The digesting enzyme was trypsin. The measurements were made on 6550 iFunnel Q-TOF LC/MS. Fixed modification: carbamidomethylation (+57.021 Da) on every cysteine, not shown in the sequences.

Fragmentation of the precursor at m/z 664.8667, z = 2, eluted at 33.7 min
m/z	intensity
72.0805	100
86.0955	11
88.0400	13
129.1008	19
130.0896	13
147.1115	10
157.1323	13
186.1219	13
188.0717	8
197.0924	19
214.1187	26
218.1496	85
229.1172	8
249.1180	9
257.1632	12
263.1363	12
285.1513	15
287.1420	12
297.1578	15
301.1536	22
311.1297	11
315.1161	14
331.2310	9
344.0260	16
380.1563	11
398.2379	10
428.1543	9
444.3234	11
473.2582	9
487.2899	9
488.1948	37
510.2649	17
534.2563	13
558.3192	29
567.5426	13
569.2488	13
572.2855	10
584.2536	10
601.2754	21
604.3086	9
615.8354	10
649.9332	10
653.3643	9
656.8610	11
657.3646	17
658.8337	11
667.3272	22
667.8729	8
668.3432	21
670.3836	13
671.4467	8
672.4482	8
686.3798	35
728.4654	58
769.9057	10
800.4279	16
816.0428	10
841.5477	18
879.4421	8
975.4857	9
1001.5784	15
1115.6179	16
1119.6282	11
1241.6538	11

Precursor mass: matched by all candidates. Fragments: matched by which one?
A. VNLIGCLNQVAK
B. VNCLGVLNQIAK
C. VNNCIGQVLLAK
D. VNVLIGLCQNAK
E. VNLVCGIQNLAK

VNNCIGQVLLAK, listed as C.

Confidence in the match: secure
Ions assigned:
147.1115	y1
218.1496	y2
331.2310	y3
444.3234	y4
671.4467	y6
728.4654	y7
841.5477	y8
1001.5784	y9
1115.6179	y10
558.3192	y10^2
214.1187	b2
488.1948	b4
601.2754	b5
129.1008	y1-H2O
197.0924	b2-NH3
311.1297	b3-NH3
584.2536	b5-NH3
186.1219	a2
398.2379	internal IGQV
72.0805	Imm-V
86.0955	Imm-L/I